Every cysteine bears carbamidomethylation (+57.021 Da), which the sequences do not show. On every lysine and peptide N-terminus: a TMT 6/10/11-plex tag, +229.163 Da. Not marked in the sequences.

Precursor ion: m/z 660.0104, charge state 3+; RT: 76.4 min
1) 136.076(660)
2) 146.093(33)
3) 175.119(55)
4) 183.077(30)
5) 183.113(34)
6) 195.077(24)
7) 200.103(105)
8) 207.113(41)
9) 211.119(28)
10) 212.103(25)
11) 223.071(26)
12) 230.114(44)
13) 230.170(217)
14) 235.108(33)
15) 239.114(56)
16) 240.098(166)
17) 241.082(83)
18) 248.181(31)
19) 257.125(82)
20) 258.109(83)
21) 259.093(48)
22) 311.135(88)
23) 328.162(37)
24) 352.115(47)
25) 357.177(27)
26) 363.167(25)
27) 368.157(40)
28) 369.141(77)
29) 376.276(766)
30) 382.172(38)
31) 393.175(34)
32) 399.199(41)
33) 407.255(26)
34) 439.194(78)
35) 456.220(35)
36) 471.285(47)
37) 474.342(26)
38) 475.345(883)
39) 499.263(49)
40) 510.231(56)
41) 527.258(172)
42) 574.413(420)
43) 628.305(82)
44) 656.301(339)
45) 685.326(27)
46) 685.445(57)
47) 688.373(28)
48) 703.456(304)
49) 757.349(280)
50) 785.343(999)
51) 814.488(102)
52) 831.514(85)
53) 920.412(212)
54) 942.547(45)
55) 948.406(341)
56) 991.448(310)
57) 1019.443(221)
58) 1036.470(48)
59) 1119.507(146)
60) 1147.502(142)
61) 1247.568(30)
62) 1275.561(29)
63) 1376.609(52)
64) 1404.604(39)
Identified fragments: 376.276 y1+ +K, 688.373 b4+, 230.170 tag ion
Top hit: SEIEVM(ox)SEPPEEK (prob. 60%) or something unlisted (prob. 40%)
Measured neutral mass: 1977.009 Da

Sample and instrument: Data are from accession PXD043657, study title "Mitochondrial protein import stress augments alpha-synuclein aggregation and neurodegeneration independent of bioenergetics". Taxon: Mus musculus. The sample: material: spinal cord, Triton X-100 insoluble fraction; extract: 0.5% Triton X-100 insoluble fraction. Proteins were proteolysed with trypsin. The experiment used Orbitrap Fusion Lumos as its mass spectrometer.